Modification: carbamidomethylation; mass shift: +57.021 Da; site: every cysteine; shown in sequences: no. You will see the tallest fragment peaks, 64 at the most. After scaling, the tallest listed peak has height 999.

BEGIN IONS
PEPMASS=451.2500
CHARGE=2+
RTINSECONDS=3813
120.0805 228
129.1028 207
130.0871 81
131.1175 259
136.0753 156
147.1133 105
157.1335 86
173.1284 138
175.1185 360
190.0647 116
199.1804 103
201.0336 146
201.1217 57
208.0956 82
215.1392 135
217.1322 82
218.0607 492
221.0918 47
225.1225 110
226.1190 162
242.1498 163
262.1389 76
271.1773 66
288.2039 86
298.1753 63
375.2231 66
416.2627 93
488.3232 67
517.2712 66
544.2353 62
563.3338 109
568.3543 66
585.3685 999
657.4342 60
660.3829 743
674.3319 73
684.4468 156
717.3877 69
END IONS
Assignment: GCVPSLIR
How sure: high
Calculated mass: 900.4851 Da
Intensity explained: 40%
Bonds covered: 5 of 7
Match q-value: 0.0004
From protein: Thioredoxin reductase 2, mitochondrial (Txnrd2, Q9Z0J5)
Protein's organism: Rattus norvegicus
Peak annotations:
m/z 585.3685: y5
m/z 218.0607: b2
m/z 175.1185: y1
m/z 684.4468: y6
m/z 190.0647: a2
m/z 288.2039: y2
m/z 488.3232: y4
m/z 271.1773: y2-NH3
m/z 568.3543: y5-NH3
m/z 298.1753: int(PSL)

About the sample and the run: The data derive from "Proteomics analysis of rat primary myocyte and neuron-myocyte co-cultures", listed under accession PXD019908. Organism(s): Rattus norvegicus. The study asks how sympathetic neurons affect cardiomyocyte network dynamics and conduction, using neonatal rat cardiomyocyte monocultures and sympathetic stellate neuron–cardiomyocyte co-cultures. Label-free proteomics compared co-cultures with myocyte monocultures. Only the co-culture runs are in this set. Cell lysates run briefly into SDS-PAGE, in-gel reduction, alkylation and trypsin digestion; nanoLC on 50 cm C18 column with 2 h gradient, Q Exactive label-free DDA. The protease used was trypsin. The spectra were recorded on Q Exactive.